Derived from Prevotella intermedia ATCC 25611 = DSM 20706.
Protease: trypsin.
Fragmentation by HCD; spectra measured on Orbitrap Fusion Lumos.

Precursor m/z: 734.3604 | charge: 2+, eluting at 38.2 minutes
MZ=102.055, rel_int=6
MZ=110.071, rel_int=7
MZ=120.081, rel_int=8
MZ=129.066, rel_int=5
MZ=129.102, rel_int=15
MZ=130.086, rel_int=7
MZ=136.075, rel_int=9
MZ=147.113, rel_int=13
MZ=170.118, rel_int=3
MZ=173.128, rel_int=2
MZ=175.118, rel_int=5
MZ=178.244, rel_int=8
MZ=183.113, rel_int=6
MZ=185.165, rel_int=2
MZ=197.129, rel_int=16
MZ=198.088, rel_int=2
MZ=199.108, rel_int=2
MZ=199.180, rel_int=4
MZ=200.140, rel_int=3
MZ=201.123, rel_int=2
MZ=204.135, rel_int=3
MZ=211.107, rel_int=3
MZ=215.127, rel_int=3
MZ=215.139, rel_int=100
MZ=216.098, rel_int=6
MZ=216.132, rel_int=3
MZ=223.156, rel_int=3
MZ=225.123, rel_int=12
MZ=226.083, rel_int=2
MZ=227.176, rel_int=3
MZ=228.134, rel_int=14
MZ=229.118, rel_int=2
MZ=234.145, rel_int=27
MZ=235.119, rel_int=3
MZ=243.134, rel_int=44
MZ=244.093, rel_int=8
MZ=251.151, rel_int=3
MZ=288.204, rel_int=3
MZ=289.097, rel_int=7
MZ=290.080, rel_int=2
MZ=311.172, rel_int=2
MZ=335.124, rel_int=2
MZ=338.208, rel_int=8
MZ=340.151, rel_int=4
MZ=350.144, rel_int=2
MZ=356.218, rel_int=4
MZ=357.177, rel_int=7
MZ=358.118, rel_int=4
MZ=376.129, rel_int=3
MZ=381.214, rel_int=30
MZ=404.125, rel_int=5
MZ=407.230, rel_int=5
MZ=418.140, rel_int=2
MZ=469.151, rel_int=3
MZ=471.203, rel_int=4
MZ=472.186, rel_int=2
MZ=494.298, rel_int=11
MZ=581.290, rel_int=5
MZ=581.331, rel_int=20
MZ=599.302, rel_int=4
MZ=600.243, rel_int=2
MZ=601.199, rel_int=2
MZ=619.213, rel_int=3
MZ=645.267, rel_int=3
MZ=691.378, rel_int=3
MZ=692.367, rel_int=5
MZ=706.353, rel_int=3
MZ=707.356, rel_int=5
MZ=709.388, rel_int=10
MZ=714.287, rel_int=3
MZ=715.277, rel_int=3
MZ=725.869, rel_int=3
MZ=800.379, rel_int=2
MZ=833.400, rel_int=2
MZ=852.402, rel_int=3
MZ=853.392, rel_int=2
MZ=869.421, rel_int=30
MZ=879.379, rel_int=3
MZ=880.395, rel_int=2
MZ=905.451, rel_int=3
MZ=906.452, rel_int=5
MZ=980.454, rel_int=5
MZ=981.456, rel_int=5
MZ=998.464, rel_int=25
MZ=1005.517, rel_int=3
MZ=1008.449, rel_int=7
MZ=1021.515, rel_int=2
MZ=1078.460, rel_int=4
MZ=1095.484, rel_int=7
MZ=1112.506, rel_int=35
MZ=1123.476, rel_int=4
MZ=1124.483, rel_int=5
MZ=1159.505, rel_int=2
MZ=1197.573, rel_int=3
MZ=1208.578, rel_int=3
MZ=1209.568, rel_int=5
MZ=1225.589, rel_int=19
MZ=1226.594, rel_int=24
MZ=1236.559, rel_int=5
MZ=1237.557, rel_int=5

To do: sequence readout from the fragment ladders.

Taking the precursor at m/z 734.3604 with its charge of 2+, we get a neutral mass of 1466.706 Da.

y ions in order from the C-terminus, measured from water plus a proton (19.018):
y1 147.113: +128.095 = K
y2 234.145: +87.032 = S
y3 381.214: +147.069 = F
y4 494.298: +113.084 = L/I
y5 581.331: +87.033 = S
y6 709.388: +128.057 = Q
y7 869.421: +160.033 = C(+57.02)
y8 998.464: +129.043 = E
y9 1112.506: +114.042 = N
y10 1225.589: +113.083 = L/I
From the final y ion to the full peptide (MH+): 242.12 = possibly E + L/I, or K + N

The b ions, taken from the N-terminus, build up from a proton (1.007):
b2 243.134: +242.127 = possibly E + L/I, or K + N
b3 356.218: +113.084 = L/I
b5 599.302: +243.084 = possibly D + Q, or E + N, or G + W

These steps get as far as [gap 242.127]LNEC(cam)QSLFSK, leaving the gaps open. Read L as L or I.

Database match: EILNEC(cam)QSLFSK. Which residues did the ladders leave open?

Gap 242.127 -> EI (242.127)
Calculated mass 1466.708 Da; observed 1466.706 Da.

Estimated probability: 0.99
Peak assignments:
| m/z | ion |
|---|---|
| 102.055 | a1 |
| 120.081 | Imm-F |
| 129.102 | y1-H2O |
| 130.086 | y1-NH3 |
| 147.113 | y1 |
| 173.128 | SL-CO internal |
| 183.113 | SL-H2O internal |
| 198.088 | QS-H2O internal |
| 199.180 | IL-CO internal |
| 200.140 | LN-CO internal |
| 201.123 | SL internal |
| 215.139 | a2 |
| 216.098 | QS internal |
| 216.132 | y2-H2O |
| 225.123 | b2-H2O |
| 226.083 | NE-H2O internal |
| 227.176 | IL internal |
| 228.134 | LN internal |
| 234.145 | y2 |
| 243.134 | b2 |
| 244.093 | NE internal |
| 289.097 | C(cam)Q internal |
| 290.080 | EC(cam) internal |
| 338.208 | b3-H2O |
| 356.218 | b3 |
| 357.177 | LNE internal |
| 358.118 | C(cam)QS-H2O internal |
| 376.129 | C(cam)QS internal |
| 381.214 | y3 |
| 404.125 | NEC(cam) internal |
| 418.140 | EC(cam)Q internal |
| 494.298 | y4 |
| 581.290 | b5-H2O |
| 581.331 | y5 |
| 599.302 | b5 |
| 691.378 | y6-H2O |
| 692.367 | y6-NH3 |
| 709.388 | y6 |
| 869.421 | y7 |
| 980.454 | y8-H2O |
| 981.456 | y8-H2O M+1 |
| 998.464 | y8 |
| 1095.484 | y9-NH3 |
| 1112.506 | y9 |
| 1225.589 | y10 |
| 1226.594 | y10 M+1 |